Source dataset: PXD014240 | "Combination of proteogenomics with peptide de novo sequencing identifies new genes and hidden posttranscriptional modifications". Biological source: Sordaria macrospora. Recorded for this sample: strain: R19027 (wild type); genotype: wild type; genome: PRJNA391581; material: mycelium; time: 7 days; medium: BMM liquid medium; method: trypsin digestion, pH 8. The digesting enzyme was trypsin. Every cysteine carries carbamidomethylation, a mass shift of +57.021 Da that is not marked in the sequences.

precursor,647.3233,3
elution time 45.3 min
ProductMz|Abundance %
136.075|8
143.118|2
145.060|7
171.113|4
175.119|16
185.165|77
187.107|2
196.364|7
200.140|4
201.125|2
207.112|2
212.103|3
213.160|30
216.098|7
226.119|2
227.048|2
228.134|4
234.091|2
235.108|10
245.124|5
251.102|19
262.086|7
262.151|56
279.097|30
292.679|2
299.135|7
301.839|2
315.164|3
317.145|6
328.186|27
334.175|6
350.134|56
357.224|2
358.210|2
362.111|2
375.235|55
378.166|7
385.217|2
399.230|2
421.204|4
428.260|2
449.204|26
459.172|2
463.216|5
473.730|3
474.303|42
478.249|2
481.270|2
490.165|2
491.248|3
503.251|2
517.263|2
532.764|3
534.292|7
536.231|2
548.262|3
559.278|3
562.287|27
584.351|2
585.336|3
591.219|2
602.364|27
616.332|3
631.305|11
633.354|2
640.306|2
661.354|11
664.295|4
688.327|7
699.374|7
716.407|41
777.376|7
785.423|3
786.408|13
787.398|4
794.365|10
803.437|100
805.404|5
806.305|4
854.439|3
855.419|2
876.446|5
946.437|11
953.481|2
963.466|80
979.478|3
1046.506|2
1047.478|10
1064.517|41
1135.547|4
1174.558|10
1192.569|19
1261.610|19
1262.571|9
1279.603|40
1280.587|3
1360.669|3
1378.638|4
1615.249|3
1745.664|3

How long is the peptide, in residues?
Its length is 18 residues.

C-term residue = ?
The residue is arginine (R).

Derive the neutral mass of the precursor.
1938.948 Da, from (m/z − 1.00728) × 3.

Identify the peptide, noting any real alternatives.
LVDYAVSGATCSNQVISR
Confidence: very strong

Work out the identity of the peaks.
{"803.437": "y7", "963.466": "y8", "185.165": "a2", "262.151": "y2", "350.134": "int. DYA", "375.235": "y3", "474.303": "y4", "716.407": "y6", "1064.517": "y9", "1279.603": "y12", "279.097": "int. DY", "213.160": "b2", "602.364": "y5", "562.287": "b5", "328.186": "b3", "449.204": "int. VDYA", "251.102": "int. DY-CO", "1192.569": "y11", "175.119": "y1", "786.408": "y7-NH3", "661.354": "b6", "631.305": "y12-H2O^2", "946.437": "y8-NH3", "1174.558": "y11-H2O", "235.108": "int. YA", "1047.478": "y9-NH3", "1262.571": "y12-NH3", "136.075": "immonium Y", "699.374": "y6-NH3", "262.086": "int. TC", "216.098": "int. SGA", "145.060": "int. SG", "534.292": "a5", "378.166": "int. VDY", "334.175": "int. YAV", "317.145": "int. SGAT", "245.124": "y2-NH3", "876.446": "b9", "805.404": "b8", "1135.547": "y10", "228.134": "int. QV", "200.140": "int. QV-CO", "787.398": "b8-H2O", "171.113": "int. AV", "1360.669": "y13-H2O", "785.423": "y7-H2O", "559.278": "y10-H2O^2", "315.164": "int. AVSG", "491.248": "b4", "532.764": "y9^2", "585.336": "y5-NH3", "207.112": "int. YA-CO", "1046.506": "y9-H2O", "292.679": "y5-H2O^2", "187.107": "int. VS", "143.118": "int. AV-CO", "358.210": "y3-NH3", "362.111": "int. CSN", "584.351": "y5-H2O", "640.306": "y12^2", "234.091": "int. TC-CO", "201.125": "int. IS", "357.224": "y3-H2O"}

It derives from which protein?
Carbohydrate esterase family 16 protein (SMACR_00985, A0A8S8ZHI1), residues 85 to 102.

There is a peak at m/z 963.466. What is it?
The peak at m/z 963.466 belongs to y8, i.e. the last 8 residues (CSNQVISR), charge 1+.

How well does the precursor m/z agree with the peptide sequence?
The m/z should be 647.3229 in theory, so the error is +0.6 ppm.

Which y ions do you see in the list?
y1, y2, y3, y4, y5, y6, y7, y8, y9, y10, y11 and y12.